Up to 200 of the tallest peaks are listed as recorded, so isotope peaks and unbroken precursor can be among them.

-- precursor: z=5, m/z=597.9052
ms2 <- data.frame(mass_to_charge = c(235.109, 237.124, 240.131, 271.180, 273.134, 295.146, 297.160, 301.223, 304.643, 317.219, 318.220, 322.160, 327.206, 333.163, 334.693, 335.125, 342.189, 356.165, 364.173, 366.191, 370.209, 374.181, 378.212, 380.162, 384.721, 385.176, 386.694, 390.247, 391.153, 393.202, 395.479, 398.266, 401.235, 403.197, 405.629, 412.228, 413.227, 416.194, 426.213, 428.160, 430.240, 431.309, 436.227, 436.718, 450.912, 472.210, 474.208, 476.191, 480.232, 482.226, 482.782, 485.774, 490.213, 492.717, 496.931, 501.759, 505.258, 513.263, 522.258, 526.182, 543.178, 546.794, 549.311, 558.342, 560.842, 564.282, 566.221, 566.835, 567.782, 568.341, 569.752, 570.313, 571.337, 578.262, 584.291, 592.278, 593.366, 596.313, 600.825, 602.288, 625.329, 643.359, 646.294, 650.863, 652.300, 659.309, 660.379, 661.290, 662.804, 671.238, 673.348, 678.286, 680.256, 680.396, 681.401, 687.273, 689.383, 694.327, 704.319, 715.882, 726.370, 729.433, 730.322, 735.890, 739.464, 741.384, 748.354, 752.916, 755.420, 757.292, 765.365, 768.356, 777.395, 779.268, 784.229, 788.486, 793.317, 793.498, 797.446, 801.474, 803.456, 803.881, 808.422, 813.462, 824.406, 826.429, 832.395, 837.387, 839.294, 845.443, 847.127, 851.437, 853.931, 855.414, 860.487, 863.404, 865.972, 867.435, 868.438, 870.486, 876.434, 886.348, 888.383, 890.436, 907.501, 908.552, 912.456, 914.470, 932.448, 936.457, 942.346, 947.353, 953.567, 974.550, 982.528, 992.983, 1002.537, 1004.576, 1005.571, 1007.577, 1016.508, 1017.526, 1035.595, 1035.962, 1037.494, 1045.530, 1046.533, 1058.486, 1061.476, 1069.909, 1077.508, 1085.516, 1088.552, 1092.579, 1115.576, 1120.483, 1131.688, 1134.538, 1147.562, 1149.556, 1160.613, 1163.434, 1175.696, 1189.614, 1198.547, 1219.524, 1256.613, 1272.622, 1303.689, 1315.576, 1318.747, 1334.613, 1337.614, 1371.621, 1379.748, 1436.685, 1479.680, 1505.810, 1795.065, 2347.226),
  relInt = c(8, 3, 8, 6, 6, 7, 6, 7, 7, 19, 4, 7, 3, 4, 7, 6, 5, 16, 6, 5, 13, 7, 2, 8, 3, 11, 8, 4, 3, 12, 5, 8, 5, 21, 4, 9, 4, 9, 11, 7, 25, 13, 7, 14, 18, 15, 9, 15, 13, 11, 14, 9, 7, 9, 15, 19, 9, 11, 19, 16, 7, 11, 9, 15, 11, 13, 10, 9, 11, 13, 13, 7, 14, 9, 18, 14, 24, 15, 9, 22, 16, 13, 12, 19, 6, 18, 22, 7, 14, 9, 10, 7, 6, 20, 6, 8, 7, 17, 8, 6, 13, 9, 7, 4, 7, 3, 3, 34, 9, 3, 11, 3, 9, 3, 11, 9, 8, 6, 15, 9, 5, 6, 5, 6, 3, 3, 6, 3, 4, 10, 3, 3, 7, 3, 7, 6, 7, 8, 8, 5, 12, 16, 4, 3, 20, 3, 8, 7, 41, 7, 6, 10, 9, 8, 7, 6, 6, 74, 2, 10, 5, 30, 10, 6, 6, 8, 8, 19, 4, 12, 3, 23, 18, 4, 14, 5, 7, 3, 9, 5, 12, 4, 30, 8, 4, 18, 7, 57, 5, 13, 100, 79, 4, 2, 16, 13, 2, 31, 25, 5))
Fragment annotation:
y3+ 317.219
y5+ 593.366
y6+ 680.396
y7+ 793.498
y9+ 1004.576
y10++ 566.835
y12+ 1318.747
y13++ 752.916
b7+ 932.448
b8+ 1045.530
b11+ 1334.613
b22+++ 890.436
y12-H2O++ 650.863
b11-NH3++ 659.309
a3+ 401.235
y3+ 13C 318.220
y6+ 13C 681.401
y9+ 13C 1005.571
b8+ 13C 1046.533
Best hit: KHYLM(+15.99)WGLSSDFWGEKPNLSYIIGK
How sure: 85%
Elemental formula: C141H205N33O37S
Calculated mass: 2984.4895 Da
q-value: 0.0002
Protein: Complement C3 (C3, P01024)
Protein's organism: Homo sapiens
Residues whose order the peaks leave open: K1-G7, S9-D11, G14-E15, P17-N18, Y21-I22, I23-K25

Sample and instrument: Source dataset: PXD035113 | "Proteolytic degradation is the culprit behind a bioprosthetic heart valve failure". The specimen is from Homo sapiens. Proteolysis was carried out with trypsin. The instrument was maXis.